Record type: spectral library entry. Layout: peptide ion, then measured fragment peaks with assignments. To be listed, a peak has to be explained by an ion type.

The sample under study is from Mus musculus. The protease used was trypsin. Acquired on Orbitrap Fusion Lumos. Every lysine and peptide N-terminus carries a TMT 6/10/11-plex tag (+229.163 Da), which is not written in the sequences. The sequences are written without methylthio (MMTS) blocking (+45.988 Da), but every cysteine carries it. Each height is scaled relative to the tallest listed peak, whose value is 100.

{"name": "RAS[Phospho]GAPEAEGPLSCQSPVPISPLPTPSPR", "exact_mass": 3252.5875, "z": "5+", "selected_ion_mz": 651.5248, "Mz": [155.0816,157.0971,169.1335,171.1129,183.1492,185.0920,197.1285,199.1077,201.1234,211.1441,230.1702,255.1452,278.0629,280.1657,292.1793,298.1763,327.6823,376.6866,439.2301,440.7462,456.2569,476.2649,484.2042,489.7345,525.2531,526.3301,540.7858,557.3044,569.2964,589.7747,609.2798,618.2852,636.3471,654.3575,674.3652,674.8668,723.3538,752.3661,757.8644,758.3658,864.4942,939.9089,951.5261,1161.6625,1162.6653], "I": [5,5,16,7,45,8,5,9,5,17,16,10,5,28,6,31,11,20,7,5,40,7,5,20,16,10,9,6,23,21,7,78,13,100,5,5,11,20,17,17,35,9,27,20,20], "annotation": ["internal-GP","internal-SP-CO","internal-PV-CO","internal-PT-CO","internal-PL-CO","internal-SP","internal-PV","internal-PT","internal-LS","internal-PL","cleaved tag","y2-NH3","internal-CQ","internal-PLS-H2O","b4-H3PO4++","internal-PLS","y6++","b5++","y4-NH3","b7-H3PO4++","y4","y9++","internal-PEAEG","b7++","b8++","b3-H3PO4","b9-H3PO4++","y5","b10-H3PO4++","b9++","b10-H2O++","b10++","y6-H2O","y6","b12-H3PO4++","b12-H3PO4++ isotope","b12++","b5","b13-H2O++","b13-H2O++ isotope","y8","b16-H2O++","y9","y11","y11 isotope"]}
How sure: very strong, 99%

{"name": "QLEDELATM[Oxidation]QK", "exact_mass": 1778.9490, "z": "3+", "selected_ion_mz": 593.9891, "Mz": [102.0548,217.0817,227.0658,230.1699,245.0765,249.0900,276.1010,294.1889,326.1883,344.7130,358.2286,376.2755,376.7122,403.2253,471.3125,486.3238,487.3075,504.3341,587.3715,588.3196,600.3555,651.3696,688.4189,715.3824,752.4178,759.4565,816.4297,823.4543,826.4105,844.4246,929.5135,957.5087,1028.5421,1029.5468,1111.5862,1112.5840], "I": [8,3,3,25,11,4,3,3,8,3,13,43,6,4,16,4,15,54,16,4,18,14,16,49,7,8,10,5,3,100,8,24,11,14,4,4], "annotation": ["immonium E","internal-ED-CO","internal-ED-H2O","cleaved tag","internal-ED","internal-TM[Oxidation]","internal-M[Oxidation]Q","y3-CH4SO++","y3++","y4-CH4SO++","b1","y1","y4++","y5-H2O++","b2","y2-H2O","y2-NH3","y2","y3-CH4SO","precursor-NH3+++","b3","y3","y4-CH4SO","b4","y4","y5-CH4SO","a5","y5","b5-H2O","b5","a6","b6","b7","b7 isotope","b8-H2O","b8-H2O isotope"]}
How sure: very strong, 99%